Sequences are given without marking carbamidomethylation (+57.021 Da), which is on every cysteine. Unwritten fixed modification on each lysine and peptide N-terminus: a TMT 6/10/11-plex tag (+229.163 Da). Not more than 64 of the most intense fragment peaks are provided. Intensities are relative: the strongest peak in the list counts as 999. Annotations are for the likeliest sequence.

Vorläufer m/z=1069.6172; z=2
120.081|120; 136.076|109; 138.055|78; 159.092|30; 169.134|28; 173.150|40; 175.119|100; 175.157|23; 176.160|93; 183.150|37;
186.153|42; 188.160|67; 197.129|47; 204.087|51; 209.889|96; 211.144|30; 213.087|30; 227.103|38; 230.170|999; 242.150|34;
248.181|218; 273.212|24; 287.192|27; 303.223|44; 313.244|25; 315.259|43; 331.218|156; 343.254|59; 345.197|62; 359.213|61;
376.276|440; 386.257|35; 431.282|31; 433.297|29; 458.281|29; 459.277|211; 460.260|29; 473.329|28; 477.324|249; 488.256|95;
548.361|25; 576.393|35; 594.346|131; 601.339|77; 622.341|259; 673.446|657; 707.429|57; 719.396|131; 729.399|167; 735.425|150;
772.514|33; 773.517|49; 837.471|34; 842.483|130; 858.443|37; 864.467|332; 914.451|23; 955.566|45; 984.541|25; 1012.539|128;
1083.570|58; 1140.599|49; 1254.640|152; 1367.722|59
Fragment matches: {"120.081": "immonium F", "136.076": "immonium Y", "169.134": "internal-VP-28", "197.129": "internal-VP", "230.170": "tag ion", "303.223": "a1", "331.218": "b1", "376.276": "y1", "431.282": "a2", "459.277": "b2", "477.324": "y2", "576.393": "y3", "594.346": "a3", "622.341": "b3", "673.446": "y4", "707.429": "a4", "735.425": "b4", "772.514": "y5", "864.467": "b5"}
Top candidate: TQYLEFAGNIVPVTK - secure, 99%
Mods: only the fixed ones | Elemental formula: C94[13C]8H162N20[15N]2O27 | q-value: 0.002 | Neutral mass: 2137.220 Da | Order not shown by the fragments: F6-I10

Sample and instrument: The study compares the proteome response to acute heat shock in three amphipod species, two cold-adapted endemics and one widespread Holarctic species. Animals acclimated at 6 °C were exposed to 24.6 °C or kept at 6 °C for 24 h, with additional pre-exposure controls and a pooled reference, multiplexed by TMT 10-plex labelling. Recorded for this sample: organism: Eulimnogammarus cyaneus; material: whole body; mixed conditions: heat shock (24.6 °C, 24 h), control 6 °C before and after exposition, pooled reference. Protein digestion was performed with trypsin. MS instrument: Q Exactive. Note that fragments of known charge are reported as if singly charged.